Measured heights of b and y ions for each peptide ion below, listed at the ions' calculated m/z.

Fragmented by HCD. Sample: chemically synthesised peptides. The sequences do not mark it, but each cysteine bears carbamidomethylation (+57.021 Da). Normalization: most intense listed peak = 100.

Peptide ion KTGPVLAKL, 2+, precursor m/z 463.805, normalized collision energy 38
(132.102 | 29) <y1>
(230.150 | 14) <b2>
(260.197 | 100) <y2>
(331.234 | 50) <y3>
(444.318 | 36) <y4>
(483.293 | 36) <b5>
(596.377 | 29) <b6>
(640.439 | 14) <y6>
(667.414 | 29) <b7>
(697.461 | 21) <y7>
(798.508 | 21) <y8>

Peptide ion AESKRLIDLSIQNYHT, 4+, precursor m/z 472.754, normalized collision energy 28
(120.066 | 12) <y1>
(129.066 | 8) <y2++>
(201.087 | 17) <b2>
(257.124 | 31) <y2>
(288.119 | 2) <b3>
(331.648 | 7) <y5++>
(371.880 | 7) <b10+++>
(399.745 | 5) <b7++>
(420.188 | 15) <y3>
(457.259 | 25) <b8++>
(513.801 | 25) <b9++>
(534.231 | 47) <y4>
(557.317 | 100) <b10++>
(613.859 | 22) <b11++>
(662.289 | 34) <y5>
(685.399 | 3) <b6>
(775.373 | 3) <y6>
(798.483 | 5) <b7>
(1113.626 | 10) <b10>

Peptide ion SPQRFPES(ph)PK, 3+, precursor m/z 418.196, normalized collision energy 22
(147.113 | 16) <y1>
(185.092 | 23) <b2>
(235.130 | 13) <b4++>
(244.166 | 100) <y2>
(308.664 | 23) <b5++>
(319.133 | 13) <y5++>
(357.190 | 10) <b6++>
(411.164 | 6) <y3>
(469.252 | 19) <b4>
(470.718 | 13) <y7++>
(534.747 | 81) <y8++>
(540.207 | 6) <y4>
(583.274 | 100) <y9++>
(616.320 | 16) <b5>
(637.259 | 52) <y5>

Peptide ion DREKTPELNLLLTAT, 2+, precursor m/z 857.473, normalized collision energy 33
(120.066 | 4) <y1>
(191.103 | 9) <y2>
(272.135 | 4) <b2>
(292.150 | 7) <y3>
(401.178 | 5) <b3>
(405.234 | 4) <y4>
(428.712 | 3) <b7++>
(485.254 | 14) <b8++>
(518.318 | 1) <y5>
(529.273 | 9) <b4>
(542.275 | 22) <b9++>
(598.817 | 100) <b10++>
(630.321 | 19) <b5>
(655.359 | 69) <b11++>
(711.901 | 16) <b12++>
(762.425 | 7) <b13++>
(797.944 | 4) <b14++>
(856.416 | 16) <b7>
(969.500 | 18) <b8>
(1083.543 | 12) <b9>
(1196.627 | 13) <b10>
(1309.711 | 14) <b11>
(1422.795 | 6) <b12>

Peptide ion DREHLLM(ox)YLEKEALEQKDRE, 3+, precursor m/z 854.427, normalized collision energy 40
(148.060 | 7) <y1>
(269.622 | 17) <b4++>
(272.135 | 12) <b2>
(304.162 | 69) <y2>
(326.164 | 47) <b5++>
(382.706 | 52) <b6++>
(401.178 | 10) <b3>
(419.188 | 16) <y3>
(456.224 | 100) <b7++>
(537.755 | 16) <b8++>
(538.237 | 74) <b4>
(547.283 | 16) <y4>
(623.325 | 27) <y10++>
(651.321 | 51) <b5>
(675.342 | 39) <y5>
(764.405 | 32) <b6>
(787.388 | 6) <b12++>
(804.385 | 37) <y6>
(822.906 | 4) <b13++>
(911.440 | 15) <b7>
(917.469 | 36) <y7>
(988.506 | 63) <y8>
(1117.548 | 46) <y9>
(1245.643 | 15) <y10>
(1316.630 | 4) <b10>
(1374.686 | 8) <y11>

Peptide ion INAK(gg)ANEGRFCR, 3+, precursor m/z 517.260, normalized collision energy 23
(228.134 | 18) <b2>
(299.171 | 4) <b3>
(348.174 | 8) <y5++>
(469.717 | 4) <y7++>
(505.235 | 23) <y8++>
(541.309 | 2) <b4>
(612.346 | 1) <b5>
(626.304 | 21) <y9++>
(661.823 | 100) <y10++>
(718.844 | 73) <y11++>
(855.432 | 2) <b7>

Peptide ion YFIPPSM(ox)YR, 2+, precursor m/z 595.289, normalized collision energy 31
(175.119 | 1) <y1>
(311.139 | 68) <b2>
(335.155 | 8) <y5++>
(383.681 | 96) <y6++>
(424.223 | 3) <b3>
(440.223 | 1) <y7++>
(572.250 | 2) <y4>
(669.302 | 27) <y5>
(766.355 | 100) <y6>
(879.439 | 11) <y7>

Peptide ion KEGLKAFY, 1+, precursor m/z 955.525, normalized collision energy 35
(182.081 | 9) <y1>
(258.145 | 39) <b2>
(315.166 | 16) <b3>
(329.150 | 18) <y2>
(428.250 | 68) <b4>
(528.282 | 64) <y4>
(556.345 | 100) <b5>
(627.382 | 55) <b6>
(641.366 | 7) <y5>
(698.387 | 14) <y6>
(774.451 | 57) <b7>
(827.430 | 5) <y7>

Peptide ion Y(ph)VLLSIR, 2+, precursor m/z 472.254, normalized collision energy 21
(175.119 | 8) <y1>
(288.203 | 9) <y2>
(301.205 | 4) <y5++>
(343.105 | 63) <b2>
(350.739 | 1) <y6++>
(375.235 | 74) <y3>
(456.189 | 52) <b3>
(488.319 | 70) <y4>
(569.273 | 10) <b4>
(601.403 | 100) <y5>
(656.305 | 2) <b5>
(700.472 | 3) <y6>

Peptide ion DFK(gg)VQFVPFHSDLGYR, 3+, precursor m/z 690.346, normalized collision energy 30
(175.119 | 6) <y1>
(263.103 | 5) <b2>
(395.204 | 5) <y3>
(424.206 | 26) <y7++>
(497.741 | 4) <y8++>
(505.241 | 50) <b3>
(508.288 | 23) <y4>
(546.267 | 94) <y9++>
(595.801 | 21) <y10++>
(604.309 | 17) <b4>
(623.315 | 9) <y5>
(669.336 | 8) <y11++>
(710.347 | 35) <y6>
(732.367 | 5) <b5>
(733.365 | 23) <y12++>
(782.899 | 38) <y13++>
(847.406 | 23) <y7>
(879.436 | 7) <b6>
(903.968 | 14) <y14++>
(994.474 | 10) <y8>
(1091.527 | 100) <y9>
(1190.595 | 7) <y10>
(1337.664 | 9) <y11>
(1465.722 | 2) <y12>

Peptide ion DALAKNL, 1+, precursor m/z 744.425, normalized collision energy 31
(187.071 | 23) <b2>
(246.145 | 9) <y2>
(300.155 | 100) <b3>
(371.193 | 45) <b4>
(374.240 | 39) <y3>
(445.277 | 23) <y4>
(499.287 | 9) <b5>
(613.330 | 31) <b6>

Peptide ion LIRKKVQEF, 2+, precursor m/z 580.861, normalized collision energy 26
(166.086 | 3) <y1>
(295.129 | 4) <y2>
(383.277 | 5) <b3>
(423.187 | 6) <y3>
(433.800 | 28) <b7++>
(467.777 | 5) <y7++>
(498.322 | 100) <b8++>
(511.371 | 5) <b4>
(522.256 | 5) <y4>
(639.466 | 15) <b5>
(650.351 | 6) <y5>
(738.535 | 19) <b6>
(778.446 | 4) <y6>
(866.593 | 13) <b7>
(934.547 | 4) <y7>